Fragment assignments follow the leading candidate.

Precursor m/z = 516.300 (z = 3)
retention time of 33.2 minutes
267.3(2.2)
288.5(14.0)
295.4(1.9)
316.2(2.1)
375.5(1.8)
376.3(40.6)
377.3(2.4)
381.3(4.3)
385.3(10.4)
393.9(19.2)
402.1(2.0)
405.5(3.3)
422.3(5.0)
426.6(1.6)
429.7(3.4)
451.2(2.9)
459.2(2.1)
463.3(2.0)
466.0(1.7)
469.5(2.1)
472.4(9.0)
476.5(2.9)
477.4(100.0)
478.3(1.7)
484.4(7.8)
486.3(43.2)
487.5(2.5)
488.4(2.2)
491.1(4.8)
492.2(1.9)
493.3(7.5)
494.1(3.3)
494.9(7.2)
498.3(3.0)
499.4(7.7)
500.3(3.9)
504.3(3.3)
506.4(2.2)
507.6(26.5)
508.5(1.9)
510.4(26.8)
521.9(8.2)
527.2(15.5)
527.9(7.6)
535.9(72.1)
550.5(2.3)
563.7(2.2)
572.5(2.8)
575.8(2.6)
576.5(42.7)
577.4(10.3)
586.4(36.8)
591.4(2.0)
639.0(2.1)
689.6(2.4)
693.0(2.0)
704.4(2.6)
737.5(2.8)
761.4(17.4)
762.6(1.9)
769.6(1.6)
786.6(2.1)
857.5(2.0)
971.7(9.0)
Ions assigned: 376.3 [y(1)+ +K(tmt)], 477.4 [y(2)+ +T], 576.5 [y(3)+ +V], 689.6 [y(4)+ +I], 786.6 [y(5)+ +P], 393.9 [y(5)++], 499.4 [y(8)++ +PGG], 527.9 [y(9)++ +G], 422.3 [b(4)+], 493.3 [b(5)+ +A], 550.5 [b(6)+ +G], 704.4 [b(8)+ +PG], 761.4 [b(9)+ +G], 381.3 [b(9)++], 971.7 [b(11)+ +PI], 486.3 [b(11)++], 535.9 [b(12)++ +V], 586.4 [b(13)++ +T], 510.4 [precursor-H2O+++], 377.3 [y(1)+ isotope], 478.3 [y(2)+ isotope], 494.1 [b(5)+ isotope], 577.4 [y(3)+ isotope], 762.6 [b(9)+ isotope]
Best hit: AHNVAGPGGPIVTK(tmt) - 99%
Mods: a TMT 6/10/11-plex tag on K14
Matched intensity: 73%
Bond coverage: 9 of 13
Protein's organism: Mus musculus
Measured neutral mass: 1545.878 Da
Order taken from the database: A1-V4, P7-G8

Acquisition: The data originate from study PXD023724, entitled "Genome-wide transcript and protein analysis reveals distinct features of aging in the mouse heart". Species of origin: Mus musculus. Sample conditions: strain: Diversity Outbred; material: heart; mixed in run: 10 mice of ages 6, 12 and 18 months, both sexes. Proteolysis was carried out with trypsin. How were the spectra acquired? On Orbitrap Fusion, using CID. The fragment scans are low resolution (about ±0.5 m/z).